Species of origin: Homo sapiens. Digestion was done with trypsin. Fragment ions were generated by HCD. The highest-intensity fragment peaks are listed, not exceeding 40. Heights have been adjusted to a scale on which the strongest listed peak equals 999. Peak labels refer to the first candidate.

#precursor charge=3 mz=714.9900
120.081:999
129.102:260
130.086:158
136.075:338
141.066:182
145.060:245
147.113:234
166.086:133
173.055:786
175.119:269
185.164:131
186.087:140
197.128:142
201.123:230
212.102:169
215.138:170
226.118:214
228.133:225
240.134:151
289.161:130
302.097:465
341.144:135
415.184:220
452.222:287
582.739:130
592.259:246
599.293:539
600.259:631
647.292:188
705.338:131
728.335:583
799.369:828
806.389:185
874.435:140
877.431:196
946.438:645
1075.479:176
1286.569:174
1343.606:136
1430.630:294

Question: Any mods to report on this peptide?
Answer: Yep: carbamylation on the N-terminus.

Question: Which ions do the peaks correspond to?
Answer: y1+ +R (175.119) | y2+ +N (289.161) | y3+ +Y (452.222) | y4+ +F (599.293) | y5+ +E (728.335) | y6+ +A (799.369) | y7+ +F (946.438) | y8+ +E (1075.479) | y10+ +PN (1286.569) | y11+ +G (1343.606) | y12+ +S (1430.630) | b1+ +[Carbamyl]-E (173.055) | b2+ +E (302.097) | b3+ +L (415.184) | b5+ +NA (600.259) | a1+ (145.060) | int NA (186.087) | int IS (201.123) | int PN (212.102) | int LN (228.133) | int PNE (341.144) | immonium F (120.081) | immonium Y (136.075)

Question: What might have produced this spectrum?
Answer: [Carbamyl]-EELNAISGPNEFAEFYNR
Match confidence: 99%